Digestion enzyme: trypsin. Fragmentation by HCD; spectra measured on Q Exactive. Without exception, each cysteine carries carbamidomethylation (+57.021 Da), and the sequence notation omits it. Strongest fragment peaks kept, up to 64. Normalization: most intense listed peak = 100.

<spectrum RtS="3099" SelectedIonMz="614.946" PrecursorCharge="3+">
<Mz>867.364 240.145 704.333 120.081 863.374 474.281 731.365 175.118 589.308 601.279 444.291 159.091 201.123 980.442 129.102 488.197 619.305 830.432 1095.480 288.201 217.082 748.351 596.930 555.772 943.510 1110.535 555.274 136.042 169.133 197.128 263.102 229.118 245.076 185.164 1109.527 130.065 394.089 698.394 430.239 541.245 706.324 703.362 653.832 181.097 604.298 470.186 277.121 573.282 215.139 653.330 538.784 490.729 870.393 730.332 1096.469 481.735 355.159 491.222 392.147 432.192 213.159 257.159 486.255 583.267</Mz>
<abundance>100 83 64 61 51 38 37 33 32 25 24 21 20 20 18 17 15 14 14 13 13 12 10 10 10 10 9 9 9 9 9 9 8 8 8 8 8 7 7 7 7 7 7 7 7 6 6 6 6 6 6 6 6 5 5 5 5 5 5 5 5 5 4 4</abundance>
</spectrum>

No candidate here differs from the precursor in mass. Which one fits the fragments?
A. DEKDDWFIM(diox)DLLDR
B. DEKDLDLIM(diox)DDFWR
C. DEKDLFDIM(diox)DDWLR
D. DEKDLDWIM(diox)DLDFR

Option: C; peptide: DEKDLFDIM(diox)DDWLR.

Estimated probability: 0.90
Fragment matches:
Imm-F 120.081
Imm-W 159.091
y1 175.118
int(DL-CO) 201.123
a2 217.082
int(DL) 229.118
b2 245.076
int(FD) 263.102
int(IM(diox)) 277.121
y2 288.201
b3-H2O 355.159
int(DIM(diox)) 392.147
int(M(diox)DD) 394.089
b7^2 432.192
b4-H2O 470.186
y3 474.281
int(EKDL) 486.255
b4 488.197
y7^2 490.729
a5 573.282
b5-H2O 583.267
y4 589.308
b5 601.279
y5 704.333
b6-H2O 730.332
b6 748.351
b7 863.374
y6 867.364
y7 980.442
y8 1095.480